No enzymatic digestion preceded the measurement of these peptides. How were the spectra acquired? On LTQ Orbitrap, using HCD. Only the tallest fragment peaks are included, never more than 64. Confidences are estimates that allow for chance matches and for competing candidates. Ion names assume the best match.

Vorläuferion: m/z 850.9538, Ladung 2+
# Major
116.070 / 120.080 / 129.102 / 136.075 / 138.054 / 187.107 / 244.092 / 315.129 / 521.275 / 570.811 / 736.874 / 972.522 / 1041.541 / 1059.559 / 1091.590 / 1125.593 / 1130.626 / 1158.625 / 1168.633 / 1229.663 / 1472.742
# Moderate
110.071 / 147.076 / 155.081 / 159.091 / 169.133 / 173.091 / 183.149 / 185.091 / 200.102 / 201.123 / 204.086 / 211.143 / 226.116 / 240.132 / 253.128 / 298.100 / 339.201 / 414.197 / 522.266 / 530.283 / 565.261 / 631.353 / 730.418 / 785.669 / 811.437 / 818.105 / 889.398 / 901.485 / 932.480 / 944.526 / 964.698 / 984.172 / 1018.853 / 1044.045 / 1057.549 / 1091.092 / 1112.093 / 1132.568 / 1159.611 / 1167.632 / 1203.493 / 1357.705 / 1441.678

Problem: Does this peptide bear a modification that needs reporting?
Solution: No, none.

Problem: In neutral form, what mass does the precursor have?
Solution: First m/z − 1.00728, then × 2: 1699.893 Da.

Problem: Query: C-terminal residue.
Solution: Proline (P).

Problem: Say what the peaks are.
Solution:
1158.625 b11
1059.559 b10
315.129 int AQD
521.275 b10-H2O++
1229.663 b12
1472.742 b14
136.075 immonium Y
1041.541 b10-H2O
1130.626 a11
116.070 y1
570.811 b11-H2O++
972.522 b9
736.874 b14++
414.197 int VAQD
944.526 a9
211.143 y2-H2O
1357.705 b13
901.485 b8
730.418 b6
530.283 b10++
631.353 b5

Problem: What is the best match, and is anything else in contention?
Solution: TPRIYVGNASVAQDIP (0.99)

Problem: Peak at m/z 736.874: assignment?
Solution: The signal at m/z 736.874 corresponds to b14++, namely the first 14 residues (TPRIYVGNASVAQD), charge 2+.

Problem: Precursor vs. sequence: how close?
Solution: The calculated m/z is 850.9519, so the error is +2.2 ppm.